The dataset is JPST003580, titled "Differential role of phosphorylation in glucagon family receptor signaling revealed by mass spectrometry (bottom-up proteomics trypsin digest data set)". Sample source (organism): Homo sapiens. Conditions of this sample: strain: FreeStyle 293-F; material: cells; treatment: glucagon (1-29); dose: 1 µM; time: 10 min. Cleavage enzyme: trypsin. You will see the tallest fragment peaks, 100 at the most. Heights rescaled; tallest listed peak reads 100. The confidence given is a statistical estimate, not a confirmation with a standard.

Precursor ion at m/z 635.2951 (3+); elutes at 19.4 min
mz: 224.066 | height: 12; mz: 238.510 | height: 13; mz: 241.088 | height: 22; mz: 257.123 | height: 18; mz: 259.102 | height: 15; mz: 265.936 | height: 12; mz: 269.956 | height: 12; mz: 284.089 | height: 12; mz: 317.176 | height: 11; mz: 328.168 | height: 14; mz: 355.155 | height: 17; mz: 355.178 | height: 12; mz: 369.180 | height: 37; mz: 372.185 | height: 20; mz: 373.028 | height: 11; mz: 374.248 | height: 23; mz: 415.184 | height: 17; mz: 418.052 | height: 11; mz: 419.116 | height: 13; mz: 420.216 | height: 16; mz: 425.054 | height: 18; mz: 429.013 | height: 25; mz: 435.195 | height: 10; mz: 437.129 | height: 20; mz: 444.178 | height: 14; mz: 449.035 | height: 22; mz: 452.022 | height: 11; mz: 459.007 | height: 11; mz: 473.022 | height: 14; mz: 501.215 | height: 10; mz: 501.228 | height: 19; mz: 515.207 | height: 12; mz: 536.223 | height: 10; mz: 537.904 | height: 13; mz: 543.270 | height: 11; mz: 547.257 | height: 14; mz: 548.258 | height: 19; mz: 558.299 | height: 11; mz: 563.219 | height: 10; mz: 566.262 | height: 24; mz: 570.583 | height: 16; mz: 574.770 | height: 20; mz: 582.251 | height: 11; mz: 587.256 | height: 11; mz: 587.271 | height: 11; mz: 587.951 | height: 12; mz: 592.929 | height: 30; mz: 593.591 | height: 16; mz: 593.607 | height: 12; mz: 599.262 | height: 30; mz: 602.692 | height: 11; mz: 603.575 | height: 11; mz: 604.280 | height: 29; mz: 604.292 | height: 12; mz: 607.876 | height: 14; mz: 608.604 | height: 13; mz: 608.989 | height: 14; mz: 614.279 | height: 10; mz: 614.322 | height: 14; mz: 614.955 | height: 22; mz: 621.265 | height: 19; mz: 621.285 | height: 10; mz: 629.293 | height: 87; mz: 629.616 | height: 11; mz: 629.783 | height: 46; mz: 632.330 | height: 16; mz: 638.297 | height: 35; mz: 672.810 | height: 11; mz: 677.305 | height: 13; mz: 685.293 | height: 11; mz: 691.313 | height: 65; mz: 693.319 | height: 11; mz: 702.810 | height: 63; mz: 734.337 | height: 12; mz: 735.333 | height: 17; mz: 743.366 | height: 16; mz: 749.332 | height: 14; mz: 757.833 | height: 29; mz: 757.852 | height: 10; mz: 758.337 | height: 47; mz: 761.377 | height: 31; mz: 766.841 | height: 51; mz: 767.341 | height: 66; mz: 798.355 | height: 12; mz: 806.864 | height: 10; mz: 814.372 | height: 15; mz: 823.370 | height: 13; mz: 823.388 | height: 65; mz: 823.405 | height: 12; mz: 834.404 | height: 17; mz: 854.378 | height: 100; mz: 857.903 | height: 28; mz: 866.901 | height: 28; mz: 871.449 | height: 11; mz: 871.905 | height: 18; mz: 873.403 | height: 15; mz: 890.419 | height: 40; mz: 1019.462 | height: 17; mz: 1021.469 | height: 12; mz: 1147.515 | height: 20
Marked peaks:
b(2)+ 259.10
b(3)-NH3+ 355.16
b(3)+ 372.19
y(3)+ 374.25
y(8)-H2O++ 501.23
int. EQQE 515.21
y(5)-H2O+ 614.32
b(5)+ 629.29
precursor-NH3+++ 629.62
y(10)-NH3++ 629.78
y(5)+ 632.33
y(10)++ 638.30
y(11)++ 702.81
y(6)-H2O+ 743.37
y(12)-H2O++ 757.83
y(12)-NH3++ 758.34
y(6)+ 761.38
y(12)++ 766.84
y(12)++ 13C 767.34
y(13)-H2O++ 814.37
y(13)++ 823.39
y(14)-H2O++ 857.90
y(14)++ 866.90
y(7)-NH3+ 873.40
y(7)+ 890.42
y(8)+ 1019.46
y(9)+ 1147.52
Shortlist:
#1 (cam)-NSLQEQQEEEEEARK - 85%
Mods: carbamidomethylation on the N-terminus; Elemental formula: C75H122N24O34; Error: +4.2 ppm; Cleavages seen: 11 of 14; Organism: Homo sapiens; Observed mass: 1902.863 Da; Order not shown by the fragments: A13-K15